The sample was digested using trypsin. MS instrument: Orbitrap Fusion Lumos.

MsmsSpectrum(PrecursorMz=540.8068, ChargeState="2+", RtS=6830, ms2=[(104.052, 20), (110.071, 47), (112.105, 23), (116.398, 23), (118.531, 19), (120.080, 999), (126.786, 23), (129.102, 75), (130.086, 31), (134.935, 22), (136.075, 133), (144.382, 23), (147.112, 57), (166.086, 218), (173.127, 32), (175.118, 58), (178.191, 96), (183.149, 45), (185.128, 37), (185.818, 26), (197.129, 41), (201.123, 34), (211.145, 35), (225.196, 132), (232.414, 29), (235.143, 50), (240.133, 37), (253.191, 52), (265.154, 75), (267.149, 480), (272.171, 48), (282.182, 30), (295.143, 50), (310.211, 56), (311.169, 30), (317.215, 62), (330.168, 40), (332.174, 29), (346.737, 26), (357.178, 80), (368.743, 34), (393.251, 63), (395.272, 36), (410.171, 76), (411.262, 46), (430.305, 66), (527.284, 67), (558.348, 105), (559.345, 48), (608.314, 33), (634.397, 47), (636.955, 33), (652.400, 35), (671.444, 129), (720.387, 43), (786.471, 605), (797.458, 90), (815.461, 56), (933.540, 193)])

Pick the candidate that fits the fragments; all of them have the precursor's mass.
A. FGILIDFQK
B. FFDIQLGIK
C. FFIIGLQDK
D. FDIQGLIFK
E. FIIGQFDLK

FFDIQLGIK, labeled B.

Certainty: 0.99
What each peak is: 147.11 y(1), 317.22 y(3), 430.31 y(4), 671.44 y(6), 786.47 y(7), 933.54 y(8), 295.14 b(2), 410.17 b(3), 129.10 y(1)-H2O, 130.09 y(1)-NH3, 267.15 a(2), 357.18 internal-DIQ, 120.08 Imm-F